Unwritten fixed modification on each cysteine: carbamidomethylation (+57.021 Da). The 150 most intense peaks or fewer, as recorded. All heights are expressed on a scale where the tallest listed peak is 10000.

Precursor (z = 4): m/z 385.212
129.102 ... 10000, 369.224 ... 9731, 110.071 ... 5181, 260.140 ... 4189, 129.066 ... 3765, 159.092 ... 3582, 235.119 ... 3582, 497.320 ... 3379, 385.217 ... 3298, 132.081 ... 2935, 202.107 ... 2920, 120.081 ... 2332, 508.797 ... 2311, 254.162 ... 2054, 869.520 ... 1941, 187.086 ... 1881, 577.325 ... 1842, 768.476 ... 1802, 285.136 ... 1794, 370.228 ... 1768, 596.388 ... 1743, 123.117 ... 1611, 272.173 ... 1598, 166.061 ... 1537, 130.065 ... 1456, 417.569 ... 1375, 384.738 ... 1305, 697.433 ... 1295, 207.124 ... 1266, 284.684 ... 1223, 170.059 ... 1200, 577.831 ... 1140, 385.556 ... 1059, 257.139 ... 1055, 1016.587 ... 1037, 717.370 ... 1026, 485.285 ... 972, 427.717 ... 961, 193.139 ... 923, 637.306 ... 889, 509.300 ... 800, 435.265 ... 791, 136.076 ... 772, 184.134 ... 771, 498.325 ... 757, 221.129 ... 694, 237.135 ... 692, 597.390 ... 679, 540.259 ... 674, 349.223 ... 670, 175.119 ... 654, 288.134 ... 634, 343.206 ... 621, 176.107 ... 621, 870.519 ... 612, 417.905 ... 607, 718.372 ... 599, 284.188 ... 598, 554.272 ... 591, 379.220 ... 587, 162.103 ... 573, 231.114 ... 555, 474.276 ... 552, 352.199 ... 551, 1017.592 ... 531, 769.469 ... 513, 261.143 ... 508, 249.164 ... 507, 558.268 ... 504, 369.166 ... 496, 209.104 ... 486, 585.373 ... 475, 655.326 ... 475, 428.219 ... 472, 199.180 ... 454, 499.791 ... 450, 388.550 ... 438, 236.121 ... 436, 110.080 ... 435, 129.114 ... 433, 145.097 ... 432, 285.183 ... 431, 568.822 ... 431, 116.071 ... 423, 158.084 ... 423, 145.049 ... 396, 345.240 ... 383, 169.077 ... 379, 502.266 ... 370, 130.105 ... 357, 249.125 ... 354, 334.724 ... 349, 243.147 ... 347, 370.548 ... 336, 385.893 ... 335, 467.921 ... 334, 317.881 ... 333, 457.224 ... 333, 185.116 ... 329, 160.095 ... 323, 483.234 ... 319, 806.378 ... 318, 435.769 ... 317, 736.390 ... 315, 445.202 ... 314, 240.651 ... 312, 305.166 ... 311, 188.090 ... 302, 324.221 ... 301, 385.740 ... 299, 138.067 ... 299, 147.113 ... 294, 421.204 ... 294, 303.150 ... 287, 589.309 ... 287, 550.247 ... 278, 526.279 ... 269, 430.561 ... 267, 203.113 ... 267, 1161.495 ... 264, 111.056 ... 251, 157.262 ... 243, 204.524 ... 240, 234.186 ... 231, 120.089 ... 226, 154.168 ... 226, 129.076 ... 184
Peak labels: 116.07 y1 +P; 272.17 y2 +R; 369.22 y3 +P; 185.12 y3 2+; 497.32 y4 +K; 249.16 y4 2+; 596.39 y5 +V; 697.43 y6 +T; 349.22 y6 2+; 768.48 y7 +A; 869.52 y8 +T; 435.27 y8 2+; 1016.59 y9 +F; 508.80 y9 2+; 577.33 y10 2+ +H; 417.57 y11 3+ +P; 288.13 b2 +TW; 421.20 b7 2+; 254.16 y2-H2O; 352.20 y3-NH3; 240.65 y4-NH3 2+; 499.79 y9-H2O 2+; 568.82 y10-NH3 2+; 260.14 a2; 207.12 PH-CO internal; 221.13 FT-CO internal; 231.11 FT-H2O internal; 235.12 PH internal; 249.13 FT internal; 257.14 HF-CO internal; 285.14 HF internal; 483.23 PHFT internal; 554.27 PHFTA internal; 110.07 imm H; 120.08 imm F; 129.11 imm R; 159.09 imm W; 160.10 imm W isotope; 236.12 PH internal isotope; 261.14 a2 isotope; 370.23 y3 isotope; 417.91 y11 3+ isotope; 435.77 y8 2+ isotope; 498.33 y4 isotope; 509.30 y9 2+ isotope; 577.83 y10 2+ isotope; 597.39 y5 isotope; 870.52 y8 isotope; 1017.59 y9 isotope
Sequence: TWPHFTATVKPRP
Conf.: 0.99
Monoisotopic mass: 1536.8201 Da; Bonds covered: 11 of 12; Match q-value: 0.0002; From protein: N-acetylmuramoyl-L-alanine amidase (PGLYRP2, Q96PD5); Protein positions: 541-553; Precursor neutral mass: 1536.819 Da; Peptide ends: one end was not made by the enzyme; Stretches of unproven order: T1-W2

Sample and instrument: The analysed material came from Homo sapiens. Sample conditions: material: urine; method: Orbitrap Exploris 480, FAIMS 3 compensation voltages, 180 min gradient. Proteins were proteolysed with trypsin. Fragmented using HCD.